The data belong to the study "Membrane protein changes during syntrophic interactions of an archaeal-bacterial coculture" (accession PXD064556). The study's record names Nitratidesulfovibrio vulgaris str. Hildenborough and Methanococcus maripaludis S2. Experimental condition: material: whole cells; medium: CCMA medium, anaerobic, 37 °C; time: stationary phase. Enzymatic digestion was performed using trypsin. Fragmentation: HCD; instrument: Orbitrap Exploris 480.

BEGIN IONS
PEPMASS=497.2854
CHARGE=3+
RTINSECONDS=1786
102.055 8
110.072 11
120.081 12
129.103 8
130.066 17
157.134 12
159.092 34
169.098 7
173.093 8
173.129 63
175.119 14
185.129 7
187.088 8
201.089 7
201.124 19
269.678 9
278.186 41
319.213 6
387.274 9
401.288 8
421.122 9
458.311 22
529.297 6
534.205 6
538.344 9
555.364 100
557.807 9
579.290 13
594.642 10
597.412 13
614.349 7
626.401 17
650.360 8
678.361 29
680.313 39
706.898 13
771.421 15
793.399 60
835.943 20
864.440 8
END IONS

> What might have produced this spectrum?
LGHDVGVWAPAVLR
Estimated confidence: 0.99
Close rivals: n/a

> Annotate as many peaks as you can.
{"y5": 555.364, "y5++": 278.186, "imm W": 159.092, "b7": 678.361, "y4": 458.311, "y6": 626.401, "y1": 175.119, "b6": 579.290, "imm H": 110.072, "y3": 387.274, "a7": 650.360, "b8": 864.440, "int AP": 169.098}

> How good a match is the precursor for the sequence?
Calculated m/z 497.2807 implies an error of +9.5 ppm.